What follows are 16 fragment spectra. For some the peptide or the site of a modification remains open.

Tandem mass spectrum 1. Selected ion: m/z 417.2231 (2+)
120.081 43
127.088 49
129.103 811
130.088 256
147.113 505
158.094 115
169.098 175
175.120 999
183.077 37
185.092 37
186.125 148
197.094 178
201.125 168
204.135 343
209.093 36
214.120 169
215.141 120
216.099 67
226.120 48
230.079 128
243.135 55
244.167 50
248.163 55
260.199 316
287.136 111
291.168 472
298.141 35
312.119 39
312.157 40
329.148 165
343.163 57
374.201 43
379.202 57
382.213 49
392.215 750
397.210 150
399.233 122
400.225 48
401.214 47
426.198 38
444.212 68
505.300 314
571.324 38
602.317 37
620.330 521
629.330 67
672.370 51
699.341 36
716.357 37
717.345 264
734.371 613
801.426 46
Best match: VNDITSGK (prob. 0.99)
Backbone bonds with an ion: 7 of 7
Neutral mass: 832.432 Da
Ions assigned:
  129.103 y1-H2O
  392.215 y4
  734.371 y7
  620.330 y6
  147.113 y1
  291.168 y3
  204.135 y2
  505.300 y5
  717.345 y7-NH3
  130.088 y1-NH3
  197.094 b2-NH3
  214.120 b2
  329.148 b3
  186.125 a2
  230.079 internal-ND
  215.141 internal-IT
  444.212 internal-NDIT
  343.163 internal-NDI
  374.201 y4-H2O
  312.119 b3-NH3
  602.317 y6-H2O
  716.357 y7-H2O

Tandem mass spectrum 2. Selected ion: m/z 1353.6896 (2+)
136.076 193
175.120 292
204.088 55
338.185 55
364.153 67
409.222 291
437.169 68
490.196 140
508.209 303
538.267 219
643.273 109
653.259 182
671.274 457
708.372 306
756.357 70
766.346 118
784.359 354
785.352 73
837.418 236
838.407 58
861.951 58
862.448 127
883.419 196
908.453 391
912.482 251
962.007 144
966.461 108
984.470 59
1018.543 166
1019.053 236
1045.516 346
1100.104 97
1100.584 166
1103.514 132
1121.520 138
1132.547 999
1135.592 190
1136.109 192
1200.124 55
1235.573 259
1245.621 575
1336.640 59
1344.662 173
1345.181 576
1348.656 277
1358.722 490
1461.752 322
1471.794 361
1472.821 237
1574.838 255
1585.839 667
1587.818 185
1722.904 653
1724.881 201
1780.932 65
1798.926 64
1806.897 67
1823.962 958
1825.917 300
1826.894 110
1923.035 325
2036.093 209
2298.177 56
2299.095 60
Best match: SGYEAYLVTHNLLISHAEAVEAYR (prob. 0.99)
Backbone bonds with an ion: 20 of 23
Neutral mass: 2705.365 Da
Ions assigned:
  1132.547 y10
  1823.962 y16
  1585.839 y14
  1722.904 y15
  1345.181 precursor-NH3²⁺
  1245.621 y11
  1358.722 y12
  671.274 b6
  908.453 y8
  1471.794 y13
  784.359 b7
  1045.516 y9
  1923.035 y17
  1461.752 b13
  708.372 y6
  508.209 b5
  175.120 y1
  409.222 y3
  1348.656 b12
  1235.573 b11
  1574.838 b14
  912.482 y16²⁺
  1019.053 y18²⁺ isotope
  837.418 y7
  538.267 y4
  2036.093 y18
  883.419 b8
  136.076 Y immonium
  1135.592 y20²⁺
  653.259 b6-H2O
  1344.662 precursor-H2O²⁺
  1018.543 y18²⁺
  962.007 y17²⁺
  490.196 b5-H2O
  1121.520 b10
  1103.514 b10-H2O
  766.346 b7-H2O
  643.273 a6
  966.461 b9-H2O
  1100.104 y19²⁺
  756.357 a7
  437.169 b4
  364.153 internal-YEA
  1806.897 y16-NH3
  1780.932 b16-H2O
  1798.926 b16
  984.470 b9
  861.951 y15²⁺
  2298.177 b21
  338.185 y2
  1200.124 y21²⁺

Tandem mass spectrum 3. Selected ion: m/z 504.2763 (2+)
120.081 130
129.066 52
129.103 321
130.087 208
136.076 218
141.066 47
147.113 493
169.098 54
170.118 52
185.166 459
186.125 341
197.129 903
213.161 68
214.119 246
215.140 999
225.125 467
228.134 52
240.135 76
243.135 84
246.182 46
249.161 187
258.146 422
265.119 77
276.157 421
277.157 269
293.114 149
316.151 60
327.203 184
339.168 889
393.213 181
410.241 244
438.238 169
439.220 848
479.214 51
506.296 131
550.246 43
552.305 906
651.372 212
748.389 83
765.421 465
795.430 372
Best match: ELNVLYEK (prob. 0.99)
Backbone bonds with an ion: 6 of 7
Neutral mass: 1006.538 Da
Ions assigned:
  215.140 a2
  552.305 y4
  339.168 b3-H2O
  439.220 y3
  147.113 y1
  225.125 b2-H2O
  765.421 y6
  185.166 internal-VL-CO
  258.146 y2-H2O
  276.157 y2
  186.125 internal-NV-CO
  129.103 y1-H2O
  277.157 internal-LY
  214.119 internal-NV
  136.076 Y immonium
  651.372 y5
  130.087 y1-NH3
  249.161 internal-LY-CO
  327.203 internal-LNV
  438.238 b4-H2O
  293.114 internal-YE
  243.135 b2
  748.389 y6-NH3
  265.119 internal-YE-CO
  213.161 internal-VL
  228.134 internal-LN

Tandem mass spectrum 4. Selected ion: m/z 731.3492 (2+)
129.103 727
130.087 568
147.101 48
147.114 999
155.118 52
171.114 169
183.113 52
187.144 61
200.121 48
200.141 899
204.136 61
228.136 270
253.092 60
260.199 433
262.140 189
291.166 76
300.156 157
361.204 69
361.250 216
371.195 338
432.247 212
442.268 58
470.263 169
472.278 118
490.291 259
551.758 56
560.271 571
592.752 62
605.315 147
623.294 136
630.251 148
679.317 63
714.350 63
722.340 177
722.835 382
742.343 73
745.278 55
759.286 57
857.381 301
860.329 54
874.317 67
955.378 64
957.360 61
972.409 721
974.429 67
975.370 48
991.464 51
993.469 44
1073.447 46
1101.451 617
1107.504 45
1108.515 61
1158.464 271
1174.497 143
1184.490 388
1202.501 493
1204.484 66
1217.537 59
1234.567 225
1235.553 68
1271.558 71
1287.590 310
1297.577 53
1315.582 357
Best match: NIDERNDDETLK (prob. 0.99)
Backbone bonds with an ion: 7 of 11
Neutral mass: 1460.684 Da
Ions assigned:
  147.114 y1
  200.141 a2
  129.103 y1-H2O
  972.409 b8
  1101.451 b9
  560.271 y9²⁺
  130.087 y1-NH3
  1202.501 b10
  260.199 y2
  1184.490 b10-H2O
  722.835 precursor-NH3²⁺
  1315.582 b11
  1287.590 a11
  857.381 b7
  228.136 b2
  490.291 y4
  1234.567 y10
  361.250 y3
  722.340 precursor-H2O²⁺
  605.315 y5
  472.278 y4-H2O
  955.378 b8-NH3
  592.752 b10-H2O²⁺
  1217.537 y10-NH3
  551.758 y9-NH3²⁺
  1297.577 b11-H2O

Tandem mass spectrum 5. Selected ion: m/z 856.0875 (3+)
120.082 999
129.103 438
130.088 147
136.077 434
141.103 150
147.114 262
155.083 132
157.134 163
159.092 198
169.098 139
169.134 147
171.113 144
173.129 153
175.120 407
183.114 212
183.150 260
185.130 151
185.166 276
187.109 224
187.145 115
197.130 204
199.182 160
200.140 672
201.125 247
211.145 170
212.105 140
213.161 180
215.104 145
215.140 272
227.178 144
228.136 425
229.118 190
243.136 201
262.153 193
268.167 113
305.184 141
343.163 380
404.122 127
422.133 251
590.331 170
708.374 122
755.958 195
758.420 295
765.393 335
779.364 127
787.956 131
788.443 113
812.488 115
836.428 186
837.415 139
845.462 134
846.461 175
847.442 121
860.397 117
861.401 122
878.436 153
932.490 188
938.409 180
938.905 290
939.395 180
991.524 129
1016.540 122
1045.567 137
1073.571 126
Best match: VLYEVFPMSFLM[+15.9949]EQAGGQAFTGK (prob. 0.75); VLYEVFPM[+15.9949]SFLMEQAGGQAFTGK (prob. 0.15)
Neutral mass: 2565.241 Da
Ions assigned, taking the likeliest candidate:
  120.082 F immonium
  129.103 y1-H2O
  136.077 Y immonium
  765.393 y8
  185.166 a2
  147.114 y1
  187.109 y2-NH3
  836.428 y9
  213.161 b2
  130.088 y1-NH3
  305.184 y3
  708.374 y7

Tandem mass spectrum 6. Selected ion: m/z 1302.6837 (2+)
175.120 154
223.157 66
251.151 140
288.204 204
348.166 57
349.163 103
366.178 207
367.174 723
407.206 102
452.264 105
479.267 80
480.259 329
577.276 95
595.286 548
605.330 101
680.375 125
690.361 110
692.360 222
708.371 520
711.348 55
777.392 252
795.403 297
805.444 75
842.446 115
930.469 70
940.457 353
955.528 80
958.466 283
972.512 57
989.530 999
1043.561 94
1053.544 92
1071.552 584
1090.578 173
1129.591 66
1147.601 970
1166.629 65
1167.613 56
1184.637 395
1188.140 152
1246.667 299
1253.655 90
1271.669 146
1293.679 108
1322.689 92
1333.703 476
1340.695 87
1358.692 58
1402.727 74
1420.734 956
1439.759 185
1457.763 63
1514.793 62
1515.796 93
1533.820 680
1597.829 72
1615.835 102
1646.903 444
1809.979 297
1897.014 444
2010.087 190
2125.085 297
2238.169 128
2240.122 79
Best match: TQHLDLSYLLSSVGTPSLSSTEIR (prob. 0.99)
Backbone bonds with an ion: 19 of 23
Neutral mass: 2603.353 Da
Ions assigned:
  989.530 y9
  1147.601 y11
  1420.734 y14
  367.174 b3
  1533.820 y15
  1071.552 b9
  595.286 b5
  708.371 b6
  1333.703 y13
  1646.903 y16
  1897.014 y18
  1184.637 b10
  940.457 b8-H2O
  480.259 b4
  1246.667 y12
  1809.979 y17
  795.403 b7
  958.466 b8
  777.392 b7-H2O
  692.360 y6
  366.178 internal-HLD
  288.204 y2
  2010.087 y19
  1439.759 b13-H2O
  1090.578 y10
  175.120 y1
  1188.140 y22²⁺
  1271.669 b11
  251.151 internal-HL
  680.375 a6
  690.361 b6-H2O
  1293.679 precursor-H2O²⁺
  452.264 a4
  349.163 b3-H2O
  1615.835 b15
  605.330 y5
  577.276 b5-H2O
  1043.561 a9
  1515.796 y15-H2O
  1053.544 b9-H2O
  1253.655 b11-H2O
  1340.695 b12-H2O
  479.267 internal-HLDL
  805.444 y7
  1402.727 y14-H2O
  1597.829 b15-H2O
  930.469 a8
  223.157 internal-HL-CO
  1129.591 y11-H2O
  1166.629 b10-H2O
  1457.763 b13
  1514.793 b14
  1358.692 b12
  972.512 y9-NH3
  1167.613 b10-NH3

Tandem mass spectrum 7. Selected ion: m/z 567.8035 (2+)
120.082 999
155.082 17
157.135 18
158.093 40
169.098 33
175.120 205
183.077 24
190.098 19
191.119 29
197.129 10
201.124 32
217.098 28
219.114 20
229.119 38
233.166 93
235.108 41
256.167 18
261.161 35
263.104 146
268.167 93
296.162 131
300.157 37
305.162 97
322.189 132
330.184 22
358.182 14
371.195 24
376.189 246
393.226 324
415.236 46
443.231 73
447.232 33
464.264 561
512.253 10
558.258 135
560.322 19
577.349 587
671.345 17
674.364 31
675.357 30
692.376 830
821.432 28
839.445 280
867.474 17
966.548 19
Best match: [-17.0265]-QALFDLAAFR (prob. 0.99)
Backbone bonds with an ion: 8 of 9
Neutral mass: 1133.592 Da
Ions assigned:
  120.082 F immonium
  692.376 y6
  577.349 y5
  464.264 y4
  393.226 y3
  839.445 y7
  376.189 internal-LFD
  175.120 y1
  263.104 internal-FD
  558.258 b5
  322.189 y2
  296.162 b3
  305.162 y2-NH3
  268.167 a3
  233.166 internal-LF-CO
  443.231 b4
  415.236 a4
  235.108 internal-FD-CO
  158.093 y1-NH3
  229.119 internal-DL
  300.157 internal-DLA
  261.161 internal-LF
  201.124 internal-DL-CO
  674.364 y6-H2O
  191.119 internal-AF-CO
  821.432 y7-H2O
  371.195 internal-DLAA
  183.077 b2
  219.114 internal-AF
  560.322 y5-NH3
  256.167 internal-LAA
  155.082 a2
  671.345 b6

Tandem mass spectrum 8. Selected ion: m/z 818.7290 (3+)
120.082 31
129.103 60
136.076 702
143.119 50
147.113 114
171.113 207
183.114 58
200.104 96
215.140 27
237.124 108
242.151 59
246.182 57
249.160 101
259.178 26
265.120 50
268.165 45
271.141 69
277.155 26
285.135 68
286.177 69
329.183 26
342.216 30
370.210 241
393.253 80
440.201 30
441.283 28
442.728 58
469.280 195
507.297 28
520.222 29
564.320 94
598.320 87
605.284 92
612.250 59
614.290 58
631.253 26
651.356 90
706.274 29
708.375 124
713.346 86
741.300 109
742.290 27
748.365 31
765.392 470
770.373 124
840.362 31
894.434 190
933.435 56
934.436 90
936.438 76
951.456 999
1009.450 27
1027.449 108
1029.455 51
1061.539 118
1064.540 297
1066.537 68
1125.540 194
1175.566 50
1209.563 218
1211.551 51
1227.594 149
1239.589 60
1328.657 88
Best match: VAAQVEDGPC[+57.0215]VTYIGEGGSGNFVK (prob. 0.99)
Backbone bonds with an ion: 21 of 23
Neutral mass: 2453.165 Da
Ions assigned:
  951.456 y10
  136.076 Y immonium
  765.392 y8
  1064.540 y11
  370.210 b4
  1209.563 b12-H2O
  171.113 b2
  469.280 b5
  894.434 y9
  1227.594 y12
  770.373 b8
  708.375 y7
  147.113 y1
  1027.449 b10
  237.124 internal-TY-CO
  249.160 internal-YI-CO
  200.104 internal-AQ
  564.320 y5
  651.356 y6
  934.436 y10-NH3
  1328.657 y13
  598.320 b6
  713.346 b7
  393.253 y3
  271.141 internal-AAQ
  129.103 y1-H2O
  242.151 b3
  246.182 y2
  933.435 y10-H2O
  265.120 internal-TY
  143.119 a2
  748.365 y8-NH3
  120.082 F immonium
  342.216 a4
  441.283 a5
  507.297 y4
  1009.450 b10-H2O
  277.155 internal-YI

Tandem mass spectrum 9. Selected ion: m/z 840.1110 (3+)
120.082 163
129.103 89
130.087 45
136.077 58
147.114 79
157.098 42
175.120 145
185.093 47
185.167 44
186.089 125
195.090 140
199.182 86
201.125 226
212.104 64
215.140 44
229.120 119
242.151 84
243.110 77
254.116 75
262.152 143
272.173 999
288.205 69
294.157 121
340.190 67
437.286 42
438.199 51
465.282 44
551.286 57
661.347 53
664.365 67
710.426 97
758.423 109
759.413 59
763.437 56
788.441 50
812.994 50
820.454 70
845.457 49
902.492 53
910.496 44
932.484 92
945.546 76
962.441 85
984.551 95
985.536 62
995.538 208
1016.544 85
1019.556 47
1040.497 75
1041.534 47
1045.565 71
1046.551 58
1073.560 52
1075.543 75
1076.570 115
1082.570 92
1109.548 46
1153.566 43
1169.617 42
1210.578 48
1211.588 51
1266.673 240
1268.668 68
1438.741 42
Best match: DLSSSPNPELIVPSSPTSPIIDPR (prob. 0.90)
Backbone bonds with an ion: 10 of 23
Neutral mass: 2517.311 Da
Ions assigned:
  272.173 y2
  1266.673 y12
  201.125 a2
  995.538 y9
  175.120 y1
  229.120 b2
  710.426 y6
  1082.570 y10
  1040.497 b10
  340.190 internal-PEL
  664.365 internal-PNPELI
  551.286 internal-PNPEL
  438.199 internal-PNPE
  1153.566 b11
  1169.617 y11

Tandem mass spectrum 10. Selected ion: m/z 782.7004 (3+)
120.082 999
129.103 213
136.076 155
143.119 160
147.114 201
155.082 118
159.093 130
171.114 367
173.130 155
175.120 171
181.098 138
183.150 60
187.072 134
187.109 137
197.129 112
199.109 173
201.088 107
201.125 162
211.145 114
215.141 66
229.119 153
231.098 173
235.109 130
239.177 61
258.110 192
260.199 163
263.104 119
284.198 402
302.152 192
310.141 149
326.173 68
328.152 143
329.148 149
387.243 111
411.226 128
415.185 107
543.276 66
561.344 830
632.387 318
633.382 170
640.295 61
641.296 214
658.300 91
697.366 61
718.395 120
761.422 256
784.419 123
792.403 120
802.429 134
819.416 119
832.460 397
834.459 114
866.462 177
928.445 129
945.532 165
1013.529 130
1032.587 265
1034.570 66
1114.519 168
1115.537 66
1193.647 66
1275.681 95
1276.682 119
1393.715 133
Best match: DAAAFPEVAC[+57.0215]TVWSTVFMMGR (prob. 0.90)
Backbone bonds with an ion: 7 of 20
Neutral mass: 2345.079 Da
Ions assigned:
  120.082 F immonium
  641.296 y5
  258.110 b3
  175.120 y1
  1114.519 y9
  329.148 b4
  187.072 b2
  159.093 W immonium
  928.445 y8
  326.173 internal-PEV

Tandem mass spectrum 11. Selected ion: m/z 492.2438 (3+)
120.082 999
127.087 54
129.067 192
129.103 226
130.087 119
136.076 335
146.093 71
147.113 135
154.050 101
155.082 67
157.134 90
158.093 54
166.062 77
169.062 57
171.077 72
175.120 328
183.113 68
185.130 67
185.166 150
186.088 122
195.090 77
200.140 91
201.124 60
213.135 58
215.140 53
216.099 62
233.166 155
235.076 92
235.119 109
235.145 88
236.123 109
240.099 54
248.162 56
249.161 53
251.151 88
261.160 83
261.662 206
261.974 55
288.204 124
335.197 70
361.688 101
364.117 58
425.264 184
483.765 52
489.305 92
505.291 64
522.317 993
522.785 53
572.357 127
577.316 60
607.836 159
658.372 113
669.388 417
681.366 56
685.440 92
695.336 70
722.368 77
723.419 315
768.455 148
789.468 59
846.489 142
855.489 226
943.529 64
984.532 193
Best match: AGQSM[+15.9949]ESVFPHLR (prob. 0.99)
Backbone bonds with an ion: 9 of 12
Neutral mass: 1473.710 Da
Ions assigned:
  120.082 F immonium
  522.317 y4
  669.388 y5
  175.120 y1
  855.489 y7
  261.662 y4²⁺
  984.532 y8
  129.067 b2
  425.264 y3
  768.455 y6
  288.204 y2
  186.088 internal-GQ
  235.119 internal-PH
  235.076 internal-SM[+15.9949]
  251.151 internal-HL
  335.197 y5²⁺
  505.291 y4-NH3
  216.099 internal-QS
  213.135 y3²⁺
  364.117 internal-SM[+15.9949]E
  158.093 y1-NH3
  240.099 b3-NH3
  483.765 y8-H2O²⁺

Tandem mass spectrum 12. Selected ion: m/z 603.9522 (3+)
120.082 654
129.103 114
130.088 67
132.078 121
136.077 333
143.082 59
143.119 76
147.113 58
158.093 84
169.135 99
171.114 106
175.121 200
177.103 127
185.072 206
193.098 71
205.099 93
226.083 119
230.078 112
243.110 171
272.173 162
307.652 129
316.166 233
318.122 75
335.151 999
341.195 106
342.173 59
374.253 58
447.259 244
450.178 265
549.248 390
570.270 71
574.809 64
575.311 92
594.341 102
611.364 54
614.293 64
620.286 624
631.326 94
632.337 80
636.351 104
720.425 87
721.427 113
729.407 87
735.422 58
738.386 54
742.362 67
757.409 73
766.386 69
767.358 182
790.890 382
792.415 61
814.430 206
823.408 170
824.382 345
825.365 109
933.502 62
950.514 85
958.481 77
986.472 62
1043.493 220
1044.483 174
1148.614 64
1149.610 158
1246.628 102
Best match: GGDPSRPVGYGFAVDC[+57.0215]R (prob. 0.99)
Backbone bonds with an ion: 12 of 16
Neutral mass: 1808.835 Da
Ions assigned:
  335.151 y2
  120.082 F immonium
  620.286 y5
  549.248 y4
  790.890 y14²⁺
  824.382 y7
  136.077 Y immonium
  450.178 y3
  1043.493 b11
  175.121 y1
  767.358 y6
  823.408 b9
  177.103 internal-GF-CO
  230.078 b3
  341.195 internal-PSR
  171.114 internal-AV
  594.341 internal-PSRPVG
  205.099 internal-GF
  158.093 y1-NH3
  958.481 a10
  143.119 internal-AV-CO
  318.122 y2-NH3
  570.270 b6
  766.386 b8
  742.362 y13²⁺
  986.472 b10

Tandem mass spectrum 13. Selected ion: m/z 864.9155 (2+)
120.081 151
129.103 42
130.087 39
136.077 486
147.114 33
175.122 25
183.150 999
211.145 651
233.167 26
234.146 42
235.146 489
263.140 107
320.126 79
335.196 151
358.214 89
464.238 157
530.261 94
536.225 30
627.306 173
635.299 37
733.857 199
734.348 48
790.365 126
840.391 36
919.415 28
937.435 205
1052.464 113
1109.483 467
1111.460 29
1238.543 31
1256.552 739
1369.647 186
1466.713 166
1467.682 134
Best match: YVPLFGDFYYETSK (prob. 0.99)
Backbone bonds with an ion: 12 of 13
Neutral mass: 1727.816 Da
Ions assigned:
  183.150 internal-PL-CO
  1256.552 y10
  211.145 internal-PL
  235.146 a2
  136.077 Y immonium
  1109.483 y9
  937.435 y7
  733.857 y12²⁺
  1369.647 y11
  627.306 y5
  1466.713 y12
  464.238 y4
  120.081 F immonium
  335.196 y3
  790.365 y6
  1052.464 y8
  263.140 b2
  530.261 internal-PLFGD
  358.214 internal-PLF
  320.126 internal-FGD
  129.103 y1-H2O
  234.146 y2
  130.087 y1-NH3
  147.114 y1
  1238.543 y10-H2O
  919.415 y7-H2O

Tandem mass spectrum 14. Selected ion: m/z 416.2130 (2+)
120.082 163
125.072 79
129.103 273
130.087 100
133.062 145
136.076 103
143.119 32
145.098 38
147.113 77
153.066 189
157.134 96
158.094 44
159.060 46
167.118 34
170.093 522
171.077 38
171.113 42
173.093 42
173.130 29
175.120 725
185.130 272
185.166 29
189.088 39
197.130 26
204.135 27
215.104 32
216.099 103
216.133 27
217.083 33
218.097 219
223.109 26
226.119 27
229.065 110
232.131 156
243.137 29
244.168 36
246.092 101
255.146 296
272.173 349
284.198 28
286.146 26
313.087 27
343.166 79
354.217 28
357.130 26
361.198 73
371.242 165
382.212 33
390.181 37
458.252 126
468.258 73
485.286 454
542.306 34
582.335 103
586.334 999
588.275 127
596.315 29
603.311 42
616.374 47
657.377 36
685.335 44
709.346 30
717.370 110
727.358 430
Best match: NMTNVPR (prob. 0.99)
Backbone bonds with an ion: 6 of 6
Neutral mass: 830.411 Da
Ions assigned:
  586.334 y5
  175.120 y1
  485.286 y4
  272.173 y2
  255.146 y2-NH3
  218.097 a2
  371.242 y3
  717.370 y6
  229.065 b2-NH3
  216.099 internal-TN
  246.092 b2
  468.258 y4-NH3
  158.094 y1-NH3
  354.217 y3-NH3
  197.130 internal-VP

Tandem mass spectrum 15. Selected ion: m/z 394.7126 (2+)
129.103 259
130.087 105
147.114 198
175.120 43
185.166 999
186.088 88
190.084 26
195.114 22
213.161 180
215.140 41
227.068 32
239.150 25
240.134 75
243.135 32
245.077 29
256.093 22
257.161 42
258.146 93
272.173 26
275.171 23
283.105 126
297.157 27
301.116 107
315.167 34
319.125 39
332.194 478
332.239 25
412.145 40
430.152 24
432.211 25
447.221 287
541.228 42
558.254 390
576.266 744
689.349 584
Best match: VLEDGQK (prob. 0.99)
Backbone bonds with an ion: 6 of 6
Neutral mass: 787.411 Da
Ions assigned:
  185.166 a2
  576.266 y5
  689.349 y6
  332.194 y3
  558.254 y5-H2O
  447.221 y4
  129.103 y1-H2O
  147.114 y1
  213.161 b2
  301.116 internal-DGQ
  130.087 y1-NH3
  258.146 y2-NH3
  186.088 internal-GQ
  257.161 y2-H2O
  215.140 internal-LE-CO
  315.167 y3-NH3
  243.135 internal-LE
  227.068 internal-ED-H2O
  245.077 internal-ED
  275.171 y2

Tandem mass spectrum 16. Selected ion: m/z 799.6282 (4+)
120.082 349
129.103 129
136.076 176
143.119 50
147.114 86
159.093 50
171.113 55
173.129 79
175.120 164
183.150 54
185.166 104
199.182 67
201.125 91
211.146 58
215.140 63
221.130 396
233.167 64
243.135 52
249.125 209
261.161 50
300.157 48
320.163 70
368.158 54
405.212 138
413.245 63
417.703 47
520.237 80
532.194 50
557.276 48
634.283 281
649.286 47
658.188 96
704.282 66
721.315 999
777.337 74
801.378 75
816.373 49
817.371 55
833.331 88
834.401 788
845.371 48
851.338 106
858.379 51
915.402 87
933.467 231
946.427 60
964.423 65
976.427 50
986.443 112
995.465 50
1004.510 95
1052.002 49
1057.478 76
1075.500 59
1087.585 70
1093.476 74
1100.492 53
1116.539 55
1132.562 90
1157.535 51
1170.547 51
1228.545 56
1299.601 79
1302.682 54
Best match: TFASEDEAIELANDSHYGLGAAVISNDTER (prob. 0.99)
Backbone bonds with an ion: 16 of 29
Neutral mass: 3194.484 Da
Ions assigned:
  721.315 y6
  834.401 y7
  221.130 a2
  120.082 F immonium
  634.283 y5
  933.467 y8
  249.125 b2
  136.076 Y immonium
  175.120 y1
  405.212 y3
  851.338 b8
  1004.510 y9
  201.125 internal-IS
  1132.562 y11
  833.331 b8-H2O
  520.237 y4
  173.129 internal-IS-CO
  1093.476 b10
  320.163 b3
  704.282 y6-NH3
  964.423 b9
  215.140 internal-IE-CO
  946.427 b9-H2O
  1116.539 y21²⁺
  171.113 internal-GL
  817.371 y7-NH3
  1302.682 y13
  243.135 internal-IE
  995.465 y19²⁺
  143.119 internal-GL-CO
  1052.002 y20²⁺
  417.703 y7²⁺

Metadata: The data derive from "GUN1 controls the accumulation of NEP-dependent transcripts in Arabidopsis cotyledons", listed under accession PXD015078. Taxonomy: Arabidopsis thaliana. The peptides come from proteins digested with trypsin. MS/MS acquired on Q Exactive.